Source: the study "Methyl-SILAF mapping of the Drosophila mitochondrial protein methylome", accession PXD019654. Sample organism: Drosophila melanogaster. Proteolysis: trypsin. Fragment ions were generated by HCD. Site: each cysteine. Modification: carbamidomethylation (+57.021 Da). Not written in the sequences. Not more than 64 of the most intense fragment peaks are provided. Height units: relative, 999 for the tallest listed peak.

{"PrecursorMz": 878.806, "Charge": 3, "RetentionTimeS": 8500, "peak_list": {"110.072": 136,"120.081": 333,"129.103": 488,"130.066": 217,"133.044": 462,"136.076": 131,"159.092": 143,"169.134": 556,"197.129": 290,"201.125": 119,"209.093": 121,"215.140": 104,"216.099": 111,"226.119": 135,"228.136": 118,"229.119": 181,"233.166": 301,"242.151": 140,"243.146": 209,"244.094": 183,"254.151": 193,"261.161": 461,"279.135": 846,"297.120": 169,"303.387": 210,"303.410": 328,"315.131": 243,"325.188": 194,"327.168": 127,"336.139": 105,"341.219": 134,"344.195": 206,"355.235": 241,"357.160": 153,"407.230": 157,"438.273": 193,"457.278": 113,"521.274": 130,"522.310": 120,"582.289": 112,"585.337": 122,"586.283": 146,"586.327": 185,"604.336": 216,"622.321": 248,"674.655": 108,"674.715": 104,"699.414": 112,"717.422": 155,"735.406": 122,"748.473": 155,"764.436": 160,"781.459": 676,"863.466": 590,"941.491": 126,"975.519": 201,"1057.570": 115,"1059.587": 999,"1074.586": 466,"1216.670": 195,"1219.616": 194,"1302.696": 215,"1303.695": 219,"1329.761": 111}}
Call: LFLTELSGNVIDLCPVGALTNKPY
Confidence: 99%
Mods: only the fixed ones; Chemical formula: C120H192N28O36S; Theoretical neutral mass: 2633.3775 Da; Cleavages seen: 14 of 23; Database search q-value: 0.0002; Neutral mass: 2633.396 Da; Peptide ends: one end was not made by the enzyme
Marked peaks:
- Imm-F, 120.08
- Imm-C(cam), 133.04
- Imm-Y, 136.08
- int. PV-CO, 169.13
- int. PV, 197.13
- int. LS, 201.13
- int. LT, 215.14
- int. TN, 216.10
- int. VGA, 228.14
- int. ID, 229.12
- a2, 233.17
- int. GAL, 242.15
- int. NK, 243.15
- int. PVG, 254.15
- b2, 261.16
- y2, 279.14
- int. PVGA, 325.19
- int. VGAL, 341.22
- int. TNK, 344.20
- int. CPV, 357.16
- y3, 407.23
- int. PVGAL, 438.27
- b4-H2O, 457.28
- y4, 521.27
- b5-H2O, 586.33
- b5, 604.34
- y5, 622.32
- b6-H2O, 699.41
- b6, 717.42
- y6, 735.41
- y8, 863.47
- b9, 975.52
- y10, 1059.59
- b10, 1074.59
- y11, 1219.62
- b12, 1302.70
- b12+i, 1303.70